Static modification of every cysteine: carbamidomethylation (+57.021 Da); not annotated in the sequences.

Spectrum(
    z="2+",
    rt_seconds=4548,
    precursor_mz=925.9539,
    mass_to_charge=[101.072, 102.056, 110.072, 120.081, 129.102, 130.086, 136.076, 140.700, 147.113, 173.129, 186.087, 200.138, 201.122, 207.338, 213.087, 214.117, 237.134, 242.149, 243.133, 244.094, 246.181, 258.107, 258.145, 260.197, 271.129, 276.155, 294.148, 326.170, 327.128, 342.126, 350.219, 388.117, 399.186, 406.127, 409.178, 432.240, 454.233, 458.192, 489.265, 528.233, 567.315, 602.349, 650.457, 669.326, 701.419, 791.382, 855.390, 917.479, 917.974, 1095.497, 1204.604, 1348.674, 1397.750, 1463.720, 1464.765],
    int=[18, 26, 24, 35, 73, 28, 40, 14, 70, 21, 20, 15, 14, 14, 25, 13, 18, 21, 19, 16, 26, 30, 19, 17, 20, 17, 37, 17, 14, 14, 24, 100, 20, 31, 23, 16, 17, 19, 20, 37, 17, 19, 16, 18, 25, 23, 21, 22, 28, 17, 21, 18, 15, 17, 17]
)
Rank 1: EEM(ox)LQM(ox)QDIVLNEVK, high
PTMs: oxidation on M3 and oxidation on M6
Theoretical neutral mass: 1849.8802 Da
Mass error: +7.1 ppm
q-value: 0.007
From protein: DNA polymerase beta (POLB, P06746)
Organism: Homo sapiens
Measured neutral mass: 1849.893 Da
Order not fixed by the main ion series: E1-M3, L4-I9, N12-E13
Fragment assignments: Imm-Q (101.072) | a1 (102.056) | y1-18 (129.102) | y1-17 (130.086) | y1 (147.113) | y2 (246.181) | b3-18 (388.117) | b3 (406.127) | y4 (489.265) | y5 (602.349) | y6 (701.419)

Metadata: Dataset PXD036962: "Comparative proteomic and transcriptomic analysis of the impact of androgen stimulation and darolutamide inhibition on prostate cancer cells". The analysed material came from Homo sapiens. Recorded for this sample: strain: VCaP; material: prostate cancer cell line. The peptides result from digestion with trypsin. Instrument = Q Exactive Plus; fragmentation = HCD.